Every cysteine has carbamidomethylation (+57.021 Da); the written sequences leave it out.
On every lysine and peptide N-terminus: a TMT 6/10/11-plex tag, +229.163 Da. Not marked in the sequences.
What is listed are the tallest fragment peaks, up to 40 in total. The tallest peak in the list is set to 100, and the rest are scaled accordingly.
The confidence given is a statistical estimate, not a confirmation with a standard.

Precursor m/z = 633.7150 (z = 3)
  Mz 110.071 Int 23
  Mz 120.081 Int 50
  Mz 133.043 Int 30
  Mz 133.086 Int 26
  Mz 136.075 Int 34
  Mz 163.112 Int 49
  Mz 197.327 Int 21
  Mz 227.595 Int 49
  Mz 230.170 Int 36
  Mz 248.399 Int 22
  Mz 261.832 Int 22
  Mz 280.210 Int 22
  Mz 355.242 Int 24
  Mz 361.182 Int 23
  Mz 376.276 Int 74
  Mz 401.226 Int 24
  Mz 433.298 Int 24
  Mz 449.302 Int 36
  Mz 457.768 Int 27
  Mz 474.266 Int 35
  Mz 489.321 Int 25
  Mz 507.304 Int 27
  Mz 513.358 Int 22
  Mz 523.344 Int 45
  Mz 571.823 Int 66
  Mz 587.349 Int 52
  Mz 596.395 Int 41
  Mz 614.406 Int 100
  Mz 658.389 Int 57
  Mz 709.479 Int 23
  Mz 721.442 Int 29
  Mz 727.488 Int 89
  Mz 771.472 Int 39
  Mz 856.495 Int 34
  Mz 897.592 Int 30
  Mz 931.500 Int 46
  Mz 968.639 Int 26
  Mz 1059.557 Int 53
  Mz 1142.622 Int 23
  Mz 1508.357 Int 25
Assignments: 361.182 (y3+ +GER), 474.266 (y4+ +I), 587.349 (y5+ +L), 658.389 (y6+ +A), 771.472 (y7+ +L), 931.500 (y8+ +C), 1059.557 (y10+ +GA), 513.358 (b3+ +VAL), 614.406 (b4+ +T), 727.488 (b5+ +L), 897.592 (b7+ +LG), 968.639 (b8+ +A), 596.395 (b4-H2O+), 709.479 (b5-H2O+), 133.043 (immonium C(cam)), 230.170 (whole tag)
Possible identities:
- VALTLLGACLALIGER [almost certain, 99%]
Modifications: only the fixed ones; Cleavages seen: 11 of 15; From protein: Serum paraoxonase/lactonase 3 (Pon3, Q62087); Order not fixed by the main ion series: V1-L3, G14-R16

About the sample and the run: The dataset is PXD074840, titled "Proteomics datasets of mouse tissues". Organism: Mus musculus. Sample details: strain: C57BL/6N; sex: male and female mixed in TMT set. The peptides result from digestion with trypsin. Peptides were fragmented with HCD and the spectra were recorded on Orbitrap Exploris 240.